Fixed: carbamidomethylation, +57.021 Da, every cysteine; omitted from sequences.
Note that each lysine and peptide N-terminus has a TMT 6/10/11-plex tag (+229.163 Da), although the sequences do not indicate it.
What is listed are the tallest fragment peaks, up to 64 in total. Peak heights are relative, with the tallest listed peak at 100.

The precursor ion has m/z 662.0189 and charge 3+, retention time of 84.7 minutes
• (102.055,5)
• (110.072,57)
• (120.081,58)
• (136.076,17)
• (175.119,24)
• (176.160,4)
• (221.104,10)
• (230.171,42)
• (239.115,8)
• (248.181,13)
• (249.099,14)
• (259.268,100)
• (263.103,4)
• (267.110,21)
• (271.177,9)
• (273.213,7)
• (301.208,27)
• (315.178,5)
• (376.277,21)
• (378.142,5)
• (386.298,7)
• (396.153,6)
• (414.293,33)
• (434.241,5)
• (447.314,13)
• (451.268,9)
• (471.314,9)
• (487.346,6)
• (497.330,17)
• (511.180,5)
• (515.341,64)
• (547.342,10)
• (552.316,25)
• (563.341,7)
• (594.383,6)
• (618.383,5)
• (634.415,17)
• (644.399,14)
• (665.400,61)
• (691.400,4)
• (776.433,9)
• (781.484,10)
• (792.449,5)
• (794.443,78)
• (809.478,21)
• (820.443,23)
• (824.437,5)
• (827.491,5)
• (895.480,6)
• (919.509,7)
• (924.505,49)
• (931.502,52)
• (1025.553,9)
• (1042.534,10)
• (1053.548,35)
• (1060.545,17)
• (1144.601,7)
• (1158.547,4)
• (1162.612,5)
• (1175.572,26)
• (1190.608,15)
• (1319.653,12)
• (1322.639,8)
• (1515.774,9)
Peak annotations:
175.119	y1+
451.268	y3+
552.316	y4+
665.400	y5+
794.443	y6+
931.502	y7+
1060.545	y8+
1175.572	y9+
1322.639	y10+
301.208	b1+
414.293	b2+
515.341	b3+
809.478	b5+
924.505	b6+
1053.548	b7+
1190.608	b8+
1319.653	b9+
271.177	y2-NH3+
434.241	y3-NH3+
776.433	y6-H2O+
1042.534	y8-H2O+
1158.547	y9-NH3+
497.330	b3-H2O+
644.399	b4-H2O+
1515.774	b11-H2O+
273.213	a1+
386.298	a2+
487.346	a3+
781.484	a5+
1025.553	a7+
1162.612	a8+
239.115	internal-EH-CO
249.099	internal-EH-H2O
263.103	internal-FN(+0.98)
267.110	internal-EH
378.142	internal-EHE-H2O
396.153	internal-EHE
511.180	internal-N(+0.98)EHE
102.055	Imm-E
110.072	Imm-H
120.081	Imm-F
136.076	Imm-Y
230.171	cleaved tag
Possible identities:
1. ALTFFN(+0.98)EHELTYLR | very strong
Modified residues: deamidation on N6; Formula: C90[13C]4H139N20[15N]O26; Precursor mass error: +2.2 ppm; Share of listed intensity explained: 76%; Bond coverage: 12 of 13; Protein's organism: Bacillus subtilis

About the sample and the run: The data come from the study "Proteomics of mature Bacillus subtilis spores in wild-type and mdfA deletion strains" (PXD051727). Organism(s): Bacillus subtilis PY79. The peptides come from proteins digested with trypsin. MS used: Orbitrap Fusion.